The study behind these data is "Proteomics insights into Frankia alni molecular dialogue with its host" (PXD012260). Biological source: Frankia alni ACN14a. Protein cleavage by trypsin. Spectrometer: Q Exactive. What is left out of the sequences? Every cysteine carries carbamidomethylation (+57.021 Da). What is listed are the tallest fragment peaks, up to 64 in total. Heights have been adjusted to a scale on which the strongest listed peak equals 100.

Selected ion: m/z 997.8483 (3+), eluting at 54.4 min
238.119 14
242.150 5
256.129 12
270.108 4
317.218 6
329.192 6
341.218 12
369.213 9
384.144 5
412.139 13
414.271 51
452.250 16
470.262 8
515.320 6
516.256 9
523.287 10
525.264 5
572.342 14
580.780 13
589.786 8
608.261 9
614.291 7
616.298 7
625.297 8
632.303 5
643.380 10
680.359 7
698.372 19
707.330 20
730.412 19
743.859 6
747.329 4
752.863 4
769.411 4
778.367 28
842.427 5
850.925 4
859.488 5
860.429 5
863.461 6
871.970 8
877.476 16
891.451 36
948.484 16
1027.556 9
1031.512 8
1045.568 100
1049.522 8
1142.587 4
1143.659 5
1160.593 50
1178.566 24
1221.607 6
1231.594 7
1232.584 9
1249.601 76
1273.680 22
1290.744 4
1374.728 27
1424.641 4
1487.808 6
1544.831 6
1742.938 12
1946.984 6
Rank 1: CGGHPVVAIGTEAPTGLTLDPAFSAGTPLGK (0.99)
PTMs: only the fixed ones
Formula: C132H211N35O42S
Precursor mass error: +2.0 ppm
Intensity explained: 85%
Protein's organism: Frankia alni
Measured neutral mass: 2990.523 Da
Order not shown by the fragments: C1-H4, P5-V6, G10-T11, P14-T15, P21-A22, L29-K31
Annotation:
238.119 14 int PTG-H2O
242.150 5 int AIG
256.129 12 int PTG
270.108 4 none
317.218 6 y3+
329.192 6 none
341.218 12 int VAIG
369.213 9 int PTGL
384.144 5 a4+
412.139 13 b4+
414.271 51 y4+
452.250 16 none
470.262 8 int PTGLT
515.320 6 y5+
516.256 9 b11-H2O++
523.287 10 y11++
525.264 5 b11++
572.342 14 y6+
580.780 13 b12-H2O++
589.786 8 b12++
608.261 9 b6+
614.291 7 none
616.298 7 b13-H2O++
625.297 8 b13++
632.303 5 none
643.380 10 y7+
680.359 7 none
698.372 19 none
707.330 20 b7+
730.412 19 y8+
743.859 6 b16-H2O++
747.329 4 none
752.863 4 b16++
769.411 4 none
778.367 28 b8+
842.427 5 none
850.925 4 b18-H2O++
859.488 5 none
860.429 5 none
863.461 6 y18-NH3++
871.970 8 y18++
877.476 16 y9+
891.451 36 b9+
948.484 16 none
1027.556 9 y11-H2O+
1031.512 8 b11-H2O+
1045.568 100 y11+
1049.522 8 b11+
1142.587 4 y12-H2O+
1143.659 5 none
1160.593 50 y12+
1178.566 24 b12+
1221.607 6 a13+
1231.594 7 b13-H2O+
1232.584 9 none
1249.601 76 b13+
1273.680 22 y13+
1290.744 4 none
1374.728 27 y14+
1424.641 4 none
1487.808 6 y15+
1544.831 6 y16+
1742.938 12 y18+
1946.984 6 none